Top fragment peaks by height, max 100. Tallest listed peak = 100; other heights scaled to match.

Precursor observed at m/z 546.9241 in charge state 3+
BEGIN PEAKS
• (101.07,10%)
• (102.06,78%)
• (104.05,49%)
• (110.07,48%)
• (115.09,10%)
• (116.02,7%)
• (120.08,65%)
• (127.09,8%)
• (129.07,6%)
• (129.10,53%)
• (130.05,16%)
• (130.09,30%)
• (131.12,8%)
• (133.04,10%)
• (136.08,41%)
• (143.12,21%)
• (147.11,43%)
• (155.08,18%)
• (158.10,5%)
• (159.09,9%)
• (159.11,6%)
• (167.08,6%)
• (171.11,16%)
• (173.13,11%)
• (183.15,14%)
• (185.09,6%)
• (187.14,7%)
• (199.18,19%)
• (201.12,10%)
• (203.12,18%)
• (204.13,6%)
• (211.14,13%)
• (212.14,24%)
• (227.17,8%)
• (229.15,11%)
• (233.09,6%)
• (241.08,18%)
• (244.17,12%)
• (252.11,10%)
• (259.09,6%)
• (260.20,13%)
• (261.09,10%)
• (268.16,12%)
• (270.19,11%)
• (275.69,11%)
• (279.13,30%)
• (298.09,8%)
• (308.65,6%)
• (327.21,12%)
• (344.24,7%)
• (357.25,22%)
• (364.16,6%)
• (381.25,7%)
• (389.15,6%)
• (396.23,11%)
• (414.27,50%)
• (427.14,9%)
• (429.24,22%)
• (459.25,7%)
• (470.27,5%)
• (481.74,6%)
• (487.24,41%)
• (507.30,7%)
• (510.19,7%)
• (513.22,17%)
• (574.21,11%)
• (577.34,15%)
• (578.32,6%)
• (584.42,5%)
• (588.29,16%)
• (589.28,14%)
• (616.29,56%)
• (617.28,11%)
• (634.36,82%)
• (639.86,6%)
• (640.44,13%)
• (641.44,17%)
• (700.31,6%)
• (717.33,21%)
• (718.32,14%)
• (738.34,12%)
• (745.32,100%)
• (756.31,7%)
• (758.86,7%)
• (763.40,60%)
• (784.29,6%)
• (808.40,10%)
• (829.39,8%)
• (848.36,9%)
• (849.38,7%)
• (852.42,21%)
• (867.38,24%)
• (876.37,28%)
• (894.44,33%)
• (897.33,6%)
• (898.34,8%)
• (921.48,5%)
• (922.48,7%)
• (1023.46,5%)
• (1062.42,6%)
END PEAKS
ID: RLGC(+57.02)EEMEGYGPLK
Chance of being right: 99%
Modified residues: carbamidomethylation on C4
Molecular formula: C69H111N19O23S2
Precursor mass error: -2.3 ppm
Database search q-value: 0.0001
Assigned peaks:
| m/z | ion |
|---|---|
| 745.32 | b6 |
| 634.36 | y6 |
| 102.06 | imm(E) |
| 763.40 | y7 |
| 616.29 | b5 |
| 129.10 | y1-18 |
| 414.27 | y4 |
| 104.05 | imm(M) |
| 147.11 | y1 |
| 136.08 | imm(Y) |
| 487.24 | b4 |
| 894.44 | y8 |
| 130.09 | y1-17 |
| 876.37 | b7 |
| 357.25 | y3 |
| 717.33 | a6 |
| 143.12 | int LG-28 |
| 241.08 | int EE-18 |
| 155.08 | int GP |
| 588.29 | a5 |
| 171.11 | int LG |
| 577.34 | y5 |
| 183.15 | int PL-28 |
| 211.14 | int PL |
| 260.20 | y2 |
| 327.21 | b3 |
| 268.16 | int GPL |
| 270.19 | b2 |
| 261.09 | int EM |
| 133.04 | imm(C(cam)) |
| 127.09 | b2-17^2+ |
| 459.25 | a4 |
| 1062.42 | b9 |
| 233.09 | int EM-28 |
| 308.65 | b5^2+ |
| 364.16 | b6-18^2+ |
| 259.09 | int EE |

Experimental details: Origin (species): Homo sapiens. Sample details: material: brain; extract: sarkosyl-insoluble fraction; method: label-free LC-MS/MS, Q Exactive Plus. Protein digestion was performed with trypsin. Fragmentation mode: HCD.